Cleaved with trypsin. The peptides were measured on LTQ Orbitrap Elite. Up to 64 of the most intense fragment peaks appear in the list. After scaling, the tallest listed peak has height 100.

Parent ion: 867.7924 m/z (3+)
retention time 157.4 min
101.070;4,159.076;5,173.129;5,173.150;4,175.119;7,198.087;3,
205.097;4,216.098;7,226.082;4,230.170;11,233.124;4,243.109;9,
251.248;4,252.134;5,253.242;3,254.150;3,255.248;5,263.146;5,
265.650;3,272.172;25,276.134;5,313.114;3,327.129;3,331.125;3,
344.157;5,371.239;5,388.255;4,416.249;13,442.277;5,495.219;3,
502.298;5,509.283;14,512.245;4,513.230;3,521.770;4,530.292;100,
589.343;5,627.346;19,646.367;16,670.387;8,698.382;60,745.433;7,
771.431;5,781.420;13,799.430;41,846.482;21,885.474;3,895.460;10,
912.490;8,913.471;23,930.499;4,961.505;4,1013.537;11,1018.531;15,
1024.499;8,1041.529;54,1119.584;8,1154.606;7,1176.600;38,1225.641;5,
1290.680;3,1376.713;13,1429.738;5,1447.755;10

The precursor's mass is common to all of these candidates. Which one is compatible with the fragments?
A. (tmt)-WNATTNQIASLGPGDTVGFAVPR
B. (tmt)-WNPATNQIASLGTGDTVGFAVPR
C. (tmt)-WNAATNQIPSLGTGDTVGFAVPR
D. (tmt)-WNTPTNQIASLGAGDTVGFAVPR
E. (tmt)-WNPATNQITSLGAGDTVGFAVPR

B
Matches (b and y ions) = 13 for A, 23 for B, 16 for C, 12 for D and 19 for E.

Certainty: confident
What each peak is: immonium Q = 101.07; internal-AS = 159.08; y1 = 175.12; internal-TN-H2O = 198.09; internal-GF = 205.10; internal-TN = 216.10; intact tag = 230.17; internal-NQ = 243.11; y2 = 272.17; internal-GFA = 276.13; internal-GTGD = 331.13; internal-TNQ = 344.16; y3 = 371.24; a1 = 388.26; b1 = 416.25; y4 = 442.28; a2 = 502.30; internal-PATNQ = 512.25; b2 = 530.29; y5 = 589.34; b3 = 627.35; y6 = 646.37; a4 = 670.39; b4 = 698.38; y7 = 745.43; a5 = 771.43; b5-H2O = 781.42; b5 = 799.43; y8 = 846.48; a6 = 885.47; b6-H2O = 895.46; b6 = 913.47; y9 = 961.51; a7 = 1013.54; y10 = 1018.53; b7-NH3 = 1024.50; b7 = 1041.53; y11 = 1119.58; b8 = 1154.61; y12 = 1176.60; b9 = 1225.64; y14 = 1376.71; y15-H2O = 1429.74; y15 = 1447.76